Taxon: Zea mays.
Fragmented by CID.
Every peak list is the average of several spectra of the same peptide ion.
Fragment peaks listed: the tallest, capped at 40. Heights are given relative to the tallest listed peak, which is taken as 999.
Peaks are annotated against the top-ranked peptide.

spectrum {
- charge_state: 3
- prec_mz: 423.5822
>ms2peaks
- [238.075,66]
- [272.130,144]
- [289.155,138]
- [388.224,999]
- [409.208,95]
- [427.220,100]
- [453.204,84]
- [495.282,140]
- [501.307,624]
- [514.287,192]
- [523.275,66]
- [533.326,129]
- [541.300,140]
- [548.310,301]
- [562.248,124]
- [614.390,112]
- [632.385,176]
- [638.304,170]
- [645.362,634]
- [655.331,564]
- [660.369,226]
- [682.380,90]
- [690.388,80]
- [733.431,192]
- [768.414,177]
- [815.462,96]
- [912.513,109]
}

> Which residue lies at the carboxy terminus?
R = arginine.

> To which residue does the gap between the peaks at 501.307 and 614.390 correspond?
Spacing 113.083 -> leucine or isoleucine (L/I), residue mass 113.084.

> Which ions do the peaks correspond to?
289.155 y2 +NR, 388.224 y3 +V, 501.307 y4 +L, 614.390 y5 +L, 815.462 y7 +SN, 912.513 y8 +P, 655.331 b6, 768.414 b7 +L, 272.130 y2-NH3, 523.275 b5-H2O, 638.304 b6-NH3, 427.220 int KPSN

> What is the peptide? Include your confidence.
DIKPSNLLVNR, probability 0.99

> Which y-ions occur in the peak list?
y2, y3, y4, y5, y7 and y8.

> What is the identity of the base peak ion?
The signal at m/z 388.224 corresponds to y3, namely the last 3 residues (VNR), charge 1+.

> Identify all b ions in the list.
b6 and b7.

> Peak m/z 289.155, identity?
You are looking at y2 at m/z 289.155, which corresponds to the last 2 residues (NR), charge 1+.